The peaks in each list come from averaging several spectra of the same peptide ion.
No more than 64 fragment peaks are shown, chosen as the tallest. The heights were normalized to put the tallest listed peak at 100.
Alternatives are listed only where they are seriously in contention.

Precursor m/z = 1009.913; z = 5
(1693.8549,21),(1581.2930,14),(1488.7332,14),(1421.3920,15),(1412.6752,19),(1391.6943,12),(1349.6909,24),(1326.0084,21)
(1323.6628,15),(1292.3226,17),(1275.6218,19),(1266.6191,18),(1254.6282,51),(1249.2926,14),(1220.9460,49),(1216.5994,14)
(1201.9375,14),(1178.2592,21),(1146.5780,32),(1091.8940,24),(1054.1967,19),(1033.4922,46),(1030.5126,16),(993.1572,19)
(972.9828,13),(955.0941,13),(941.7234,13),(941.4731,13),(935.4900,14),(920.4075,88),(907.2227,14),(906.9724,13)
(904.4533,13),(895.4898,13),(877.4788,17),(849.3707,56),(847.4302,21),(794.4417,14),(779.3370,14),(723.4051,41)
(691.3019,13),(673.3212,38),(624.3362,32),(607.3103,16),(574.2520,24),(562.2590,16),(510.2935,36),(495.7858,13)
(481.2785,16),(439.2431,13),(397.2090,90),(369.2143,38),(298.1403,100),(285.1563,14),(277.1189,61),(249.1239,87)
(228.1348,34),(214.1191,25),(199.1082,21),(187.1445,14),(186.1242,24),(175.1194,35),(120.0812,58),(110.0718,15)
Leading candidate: FEPEAVINVATLTGAC[Carbamidomethyl]VIALGHHITGLMANHNPLAHELIAASEQSGDR (0.99)
Mods: carbamidomethylation on C16
Chemical formula: C219H350N64O69S2
Bond coverage: 28 of 47
Order taken from the database: F1-E2, P3-A5, I7-V9, C16-V17, G21-H22, H23-I24, T25-N30, P33-A35, A41-S42, Q44-D47
Annotated peaks:
(1693.8549,21) <y16>,(1581.2930,14) <unknown>,(1488.7332,14) <y28++>,(1421.3920,15) <unknown>,(1412.6752,19) <y13>,(1391.6943,12) <y26++>,(1349.6909,24) <y39+++>,(1326.0084,21) <y38+++>
(1323.6628,15) <unknown>,(1292.3226,17) <y37+++>,(1275.6218,19) <y12>,(1266.6191,18) <y24++>,(1254.6282,51) <y36+++>,(1249.2926,14) <unknown>,(1220.9460,49) <y35+++>,(1216.5994,14) <unknown>
(1201.9375,14) <y34+++>,(1178.2592,21) <y33+++>,(1146.5780,32) <y11>,(1091.8940,24) <y31+++>,(1054.1967,19) <y30+++>,(1033.4922,46) <y10>,(1030.5126,16) <y29+++>,(993.1572,19) <unknown>
(972.9828,13) <y18++>,(955.0941,13) <unknown>,(941.7234,13) <unknown>,(941.4731,13) <unknown>,(935.4900,14) <unknown>,(920.4075,88) <y9>,(907.2227,14) <unknown>,(906.9724,13) <unknown>
(904.4533,13) <y17++>,(895.4898,13) <unknown>,(877.4788,17) <unknown>,(849.3707,56) <y8>,(847.4302,21) <y16++>,(794.4417,14) <unknown>,(779.3370,14) <unknown>,(723.4051,41) <unknown>
(691.3019,13) <y6>,(673.3212,38) <b6>,(624.3362,32) <internal PEAVIN>,(607.3103,16) <unknown>,(574.2520,24) <b5>,(562.2590,16) <y5>,(510.2935,36) <internal PEAVI>,(495.7858,13) <unknown>
(481.2785,16) <unknown>,(439.2431,13) <unknown>,(397.2090,90) <internal PEAV>,(369.2143,38) <unknown>,(298.1403,100) <internal PEA>,(285.1563,14) <internal NVA>,(277.1189,61) <b2>,(249.1239,87) <a2>
(228.1348,34) <internal IN>,(214.1191,25) <internal NV>,(199.1082,21) <unknown>,(187.1445,14) <unknown>,(186.1242,24) <internal NV-CO>,(175.1194,35) <y1>,(120.0812,58) <imm. F>,(110.0718,15) <imm. H>

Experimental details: Source species: Escherichia coli. Fragmentation was done with HCD.